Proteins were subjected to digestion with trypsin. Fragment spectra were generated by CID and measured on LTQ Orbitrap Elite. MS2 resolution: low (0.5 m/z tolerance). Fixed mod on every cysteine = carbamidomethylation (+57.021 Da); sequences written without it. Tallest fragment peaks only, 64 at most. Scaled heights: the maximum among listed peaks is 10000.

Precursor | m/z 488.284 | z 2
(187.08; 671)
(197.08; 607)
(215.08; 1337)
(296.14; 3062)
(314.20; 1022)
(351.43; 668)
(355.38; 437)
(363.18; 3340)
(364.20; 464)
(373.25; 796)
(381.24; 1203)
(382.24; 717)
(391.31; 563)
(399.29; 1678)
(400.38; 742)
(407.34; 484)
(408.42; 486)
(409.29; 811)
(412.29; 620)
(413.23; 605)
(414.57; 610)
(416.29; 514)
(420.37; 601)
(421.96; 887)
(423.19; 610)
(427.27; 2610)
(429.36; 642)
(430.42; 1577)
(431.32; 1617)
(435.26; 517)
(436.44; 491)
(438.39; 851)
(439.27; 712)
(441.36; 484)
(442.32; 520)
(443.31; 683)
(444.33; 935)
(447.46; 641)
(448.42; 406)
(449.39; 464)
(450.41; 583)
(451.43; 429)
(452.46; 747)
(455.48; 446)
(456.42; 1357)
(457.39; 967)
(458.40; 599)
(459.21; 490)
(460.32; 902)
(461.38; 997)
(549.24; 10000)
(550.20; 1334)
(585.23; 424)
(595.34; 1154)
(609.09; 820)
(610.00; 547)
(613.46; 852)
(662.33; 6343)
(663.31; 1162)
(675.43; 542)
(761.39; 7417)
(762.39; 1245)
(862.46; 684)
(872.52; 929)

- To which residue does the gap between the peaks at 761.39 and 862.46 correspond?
  The gap amounts to 101.07; the matching residue is threonine (T) at residue mass 101.05.

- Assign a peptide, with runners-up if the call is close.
    LTVLWSTR, confident

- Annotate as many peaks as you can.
  363.18: y3 | 549.24: y4 | 662.33: y5 | 761.39: y6 | 381.24: y6^2 | 862.46: y7 | 215.08: b2 | 314.20: b3 | 427.27: b4 | 613.46: b5 | 197.08: b2-H2O | 296.14: b3-H2O | 409.29: b4-H2O | 595.34: b5-H2O | 187.08: a2 | 399.29: a4 | 364.20: y3 M+1 | 550.20: y4 M+1 | 663.31: y5 M+1 | 762.39: y6 M+1